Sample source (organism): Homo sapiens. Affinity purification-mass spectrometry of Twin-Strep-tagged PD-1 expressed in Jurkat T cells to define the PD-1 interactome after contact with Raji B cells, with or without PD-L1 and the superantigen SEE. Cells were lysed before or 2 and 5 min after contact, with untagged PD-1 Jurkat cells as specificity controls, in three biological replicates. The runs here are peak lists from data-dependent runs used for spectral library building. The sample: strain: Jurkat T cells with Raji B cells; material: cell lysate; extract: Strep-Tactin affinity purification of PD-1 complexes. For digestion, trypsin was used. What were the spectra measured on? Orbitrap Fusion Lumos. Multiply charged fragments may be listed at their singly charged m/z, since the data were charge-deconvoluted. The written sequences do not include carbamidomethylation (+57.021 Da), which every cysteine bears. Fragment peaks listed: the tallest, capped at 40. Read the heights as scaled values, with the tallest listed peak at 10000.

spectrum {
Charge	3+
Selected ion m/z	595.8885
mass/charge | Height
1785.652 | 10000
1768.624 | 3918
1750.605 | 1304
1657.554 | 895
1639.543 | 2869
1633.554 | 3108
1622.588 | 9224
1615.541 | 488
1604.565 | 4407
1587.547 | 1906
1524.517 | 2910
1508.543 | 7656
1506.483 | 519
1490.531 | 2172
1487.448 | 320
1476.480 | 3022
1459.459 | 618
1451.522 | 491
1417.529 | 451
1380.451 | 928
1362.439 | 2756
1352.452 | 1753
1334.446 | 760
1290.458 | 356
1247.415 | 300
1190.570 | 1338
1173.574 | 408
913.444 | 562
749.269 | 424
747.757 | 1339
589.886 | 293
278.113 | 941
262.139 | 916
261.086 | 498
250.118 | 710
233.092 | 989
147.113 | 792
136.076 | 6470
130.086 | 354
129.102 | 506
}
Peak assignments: 147.113 = y1 +K, 262.139 = y2 +D, 1352.452 = y10, 1451.522 = y11 +V, 1508.543 = y12 +G, 1622.588 = y13 +N, 278.113 = b2 +YN, 1524.517 = b12, 1639.543 = b13 +D, 129.102 = y1-H2O, 130.086 = y1-NH3, 1334.446 = y10-H2O, 1490.531 = y12-H2O, 1604.565 = y13-H2O, 261.086 = b2-NH3, 250.118 = a2, 589.886 = prec-H2O^3, 1785.652 = prec, 136.076 = imm Y
Peptide call: YNGVFQECCQAEDK with a calcium ion in place of two protons (+37.947 Da) (unlocalised)
Probability: 0.40
Next best: none